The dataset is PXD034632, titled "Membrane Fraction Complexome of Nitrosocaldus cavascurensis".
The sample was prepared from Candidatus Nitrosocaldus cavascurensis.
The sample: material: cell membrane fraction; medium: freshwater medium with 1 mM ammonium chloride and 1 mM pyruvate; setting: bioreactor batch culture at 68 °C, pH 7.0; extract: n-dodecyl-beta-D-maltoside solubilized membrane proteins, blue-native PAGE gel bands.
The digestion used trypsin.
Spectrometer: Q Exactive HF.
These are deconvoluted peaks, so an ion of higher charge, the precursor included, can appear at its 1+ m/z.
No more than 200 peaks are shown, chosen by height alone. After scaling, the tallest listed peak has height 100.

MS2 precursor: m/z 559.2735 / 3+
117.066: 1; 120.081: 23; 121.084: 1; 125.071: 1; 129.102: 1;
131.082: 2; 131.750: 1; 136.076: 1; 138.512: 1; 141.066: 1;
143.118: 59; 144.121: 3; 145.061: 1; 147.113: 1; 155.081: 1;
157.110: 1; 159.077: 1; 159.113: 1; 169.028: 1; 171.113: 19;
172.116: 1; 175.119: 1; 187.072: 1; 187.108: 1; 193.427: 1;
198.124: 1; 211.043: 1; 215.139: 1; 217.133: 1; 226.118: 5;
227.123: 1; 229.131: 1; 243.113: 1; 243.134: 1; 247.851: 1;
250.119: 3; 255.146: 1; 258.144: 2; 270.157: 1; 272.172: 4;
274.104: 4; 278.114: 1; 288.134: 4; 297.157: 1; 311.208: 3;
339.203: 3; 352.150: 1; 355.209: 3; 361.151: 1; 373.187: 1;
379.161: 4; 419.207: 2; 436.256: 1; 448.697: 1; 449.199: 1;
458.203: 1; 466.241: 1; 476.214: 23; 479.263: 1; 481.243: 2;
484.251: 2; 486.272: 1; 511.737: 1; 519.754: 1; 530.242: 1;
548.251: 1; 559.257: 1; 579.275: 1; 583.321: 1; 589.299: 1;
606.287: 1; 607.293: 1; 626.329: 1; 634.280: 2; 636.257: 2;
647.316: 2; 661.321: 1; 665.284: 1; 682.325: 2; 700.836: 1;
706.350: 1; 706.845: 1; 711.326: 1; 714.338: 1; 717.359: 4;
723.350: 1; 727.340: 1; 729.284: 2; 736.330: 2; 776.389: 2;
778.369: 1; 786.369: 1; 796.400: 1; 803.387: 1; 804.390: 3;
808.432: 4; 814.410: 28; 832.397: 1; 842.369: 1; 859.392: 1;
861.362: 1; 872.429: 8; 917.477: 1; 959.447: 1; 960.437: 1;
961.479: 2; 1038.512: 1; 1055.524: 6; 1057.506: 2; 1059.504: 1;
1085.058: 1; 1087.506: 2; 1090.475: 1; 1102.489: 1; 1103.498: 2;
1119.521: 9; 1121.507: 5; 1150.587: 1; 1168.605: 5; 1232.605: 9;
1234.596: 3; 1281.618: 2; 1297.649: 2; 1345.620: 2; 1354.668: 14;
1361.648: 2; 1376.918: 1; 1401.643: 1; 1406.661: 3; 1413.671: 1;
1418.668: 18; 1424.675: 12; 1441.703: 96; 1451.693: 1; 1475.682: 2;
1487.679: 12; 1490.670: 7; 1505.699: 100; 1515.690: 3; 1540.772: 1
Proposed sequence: not identified
Precursor neutral mass: 1674.799 Da